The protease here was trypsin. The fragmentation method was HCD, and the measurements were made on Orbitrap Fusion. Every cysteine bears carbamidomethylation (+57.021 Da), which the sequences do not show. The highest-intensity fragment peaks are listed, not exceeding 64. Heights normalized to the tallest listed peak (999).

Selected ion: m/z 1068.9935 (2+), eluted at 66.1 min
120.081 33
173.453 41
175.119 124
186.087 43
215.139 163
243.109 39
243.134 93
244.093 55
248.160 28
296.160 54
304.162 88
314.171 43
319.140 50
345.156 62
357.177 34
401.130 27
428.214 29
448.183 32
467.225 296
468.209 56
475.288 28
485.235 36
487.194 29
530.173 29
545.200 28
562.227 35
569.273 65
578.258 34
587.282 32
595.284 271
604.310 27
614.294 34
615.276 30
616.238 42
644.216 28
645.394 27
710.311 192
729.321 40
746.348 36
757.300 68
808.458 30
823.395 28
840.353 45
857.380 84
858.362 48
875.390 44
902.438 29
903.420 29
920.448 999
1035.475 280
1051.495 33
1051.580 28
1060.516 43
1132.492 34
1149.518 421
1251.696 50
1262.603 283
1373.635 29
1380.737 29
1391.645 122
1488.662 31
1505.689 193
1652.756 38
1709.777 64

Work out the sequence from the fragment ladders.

For precursor m/z 1068.9935 and charge 2+: neutral mass 2135.972 Da.

y ions: C-terminus first, starting mass water plus a proton (19.018):
y1 175.119: +156.101 = R
y2 304.162: +129.043 = E
y3 467.225: +163.063 = Y
y4 595.284: +128.059 = Q
y5 710.311: +115.027 = D
y6 823.395: +113.084 = L/I
y7 920.448: +97.053 = P
y8 1035.475: +115.027 = D
y9 1149.518: +114.043 = N
y10 1262.603: +113.085 = L/I
y11 1391.645: +129.042 = E
y12 1505.689: +114.044 = N
y13 1652.756: +147.067 = F
y14 1709.777: +57.021 = G
MH+ minus the last y ion: 427.20 = a gap, not read here

b series, read from the N-terminus, beginning at a proton (1.007):
b2 243.134: +242.127 = maybe E + L/I, or K + N; order not shown
b3 314.171: +71.037 = A
b4 428.214: +114.043 = N
b5 485.235: +57.021 = G
b7 746.348: +261.113 = maybe F + N; order not shown
b8 875.390: +129.042 = E

Reading, N- to C-terminus: (242.127 Da)ANGFNELNDPLDQYER (unresolved stretches are given as masses). L is written for L/I.

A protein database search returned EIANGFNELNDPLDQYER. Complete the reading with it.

The gap of 242.127 is EI, calculated 242.127.
Peptide mass: 2135.976 Da (calculated).

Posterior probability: 99%
Interpreted peaks:
| m/z | ion |
|---|---|
| 120.081 | immonium F |
| 175.119 | y1 |
| 186.087 | internal AN |
| 215.139 | a2 |
| 243.109 | internal ANG |
| 243.134 | b2 |
| 244.093 | internal NE |
| 296.160 | b3-H2O |
| 304.162 | y2 |
| 314.171 | b3 |
| 319.140 | internal NGF |
| 357.177 | internal NEL |
| 428.214 | b4 |
| 448.183 | internal GFNE |
| 467.225 | y3 |
| 468.209 | b5-NH3 |
| 485.235 | b5 |
| 578.258 | y4-NH3 |
| 595.284 | y4 |
| 614.294 | b6-H2O |
| 615.276 | b6-NH3 |
| 710.311 | y5 |
| 729.321 | b7-NH3 |
| 746.348 | b7 |
| 823.395 | y6 |
| 857.380 | b8-H2O |
| 858.362 | b8-NH3 |
| 875.390 | b8 |
| 902.438 | y7-H2O |
| 903.420 | y7-NH3 |
| 920.448 | y7 |
| 1035.475 | y8 |
| 1132.492 | y9-NH3 |
| 1149.518 | y9 |
| 1262.603 | y10 |
| 1373.635 | y11-H2O |
| 1391.645 | y11 |
| 1488.662 | y12-NH3 |
| 1505.689 | y12 |
| 1652.756 | y13 |
| 1709.777 | y14 |